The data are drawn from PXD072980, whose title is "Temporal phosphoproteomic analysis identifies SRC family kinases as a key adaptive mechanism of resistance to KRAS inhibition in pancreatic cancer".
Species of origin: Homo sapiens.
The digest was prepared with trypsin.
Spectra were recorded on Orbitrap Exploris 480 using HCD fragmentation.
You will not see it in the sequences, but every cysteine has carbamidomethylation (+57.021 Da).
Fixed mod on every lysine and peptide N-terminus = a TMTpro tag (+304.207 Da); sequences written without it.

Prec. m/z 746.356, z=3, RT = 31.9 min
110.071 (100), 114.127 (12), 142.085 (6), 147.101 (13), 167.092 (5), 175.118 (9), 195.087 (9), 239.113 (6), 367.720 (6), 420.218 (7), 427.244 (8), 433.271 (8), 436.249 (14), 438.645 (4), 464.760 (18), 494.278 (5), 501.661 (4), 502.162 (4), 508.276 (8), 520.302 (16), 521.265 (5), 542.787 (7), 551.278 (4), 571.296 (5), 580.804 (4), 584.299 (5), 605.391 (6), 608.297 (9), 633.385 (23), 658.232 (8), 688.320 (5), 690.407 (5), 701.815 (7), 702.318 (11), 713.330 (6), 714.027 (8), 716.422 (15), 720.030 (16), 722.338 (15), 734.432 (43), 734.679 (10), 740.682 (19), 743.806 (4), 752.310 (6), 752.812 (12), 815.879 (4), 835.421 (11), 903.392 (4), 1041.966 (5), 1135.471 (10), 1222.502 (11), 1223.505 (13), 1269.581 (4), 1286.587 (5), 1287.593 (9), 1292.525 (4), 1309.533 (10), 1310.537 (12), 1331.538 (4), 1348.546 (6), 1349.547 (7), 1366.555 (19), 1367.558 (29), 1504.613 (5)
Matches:
#1 QSLTHGSSGY(ph)INSTGSTR [confident]
Mods: phosphorylation on Y10 | Formula: C83[13C]7H147N26[15N]2O36P | Matched intensity: 73% | Backbone bonds with an ion: 14 of 17 | Source protein: Collagen alpha-1(XVII) chain (COL17A1, Q9UMD9) | Protein positions: 55-72 | Organism: Homo sapiens | Order not shown by the fragments: G9-Y10, G15-T17
Assigned peaks: {"imm(H)": 110.071, "b_4": 734.432, "y_13 13C": 1367.558, "b_3": 633.385, "precursor-NH3 3+": 740.682, "y_13": 1366.555, "b_6 2+": 464.760, "b_2": 520.302, "b_4-H2O": 716.422, "y_7": 722.338, "b_5 2+": 436.249, "y_11 13C": 1223.505, "y_12 13C": 1310.537, "y_8": 835.421, "y_11": 1222.502, "b_10 2+ 13C": 702.318, "y_12": 1309.533, "y_10": 1135.471, "y_1": 175.118, "y_6": 608.297, "int. HG": 195.087, "b_1": 433.271, "b_5-H2O 2+": 427.244, "b_7 2+": 508.276, "y_4": 420.218, "b_10 2+": 701.815, "b_8-H2O 2+": 542.787, "y_13-H2O 13C": 1349.547, "y_13-H2O": 1348.546, "int. TH": 239.113, "y_14 2+": 752.310, "a_3": 605.391, "int. HG-CO": 167.092, "b_9-H2O 2+": 571.296, "y_5": 521.265}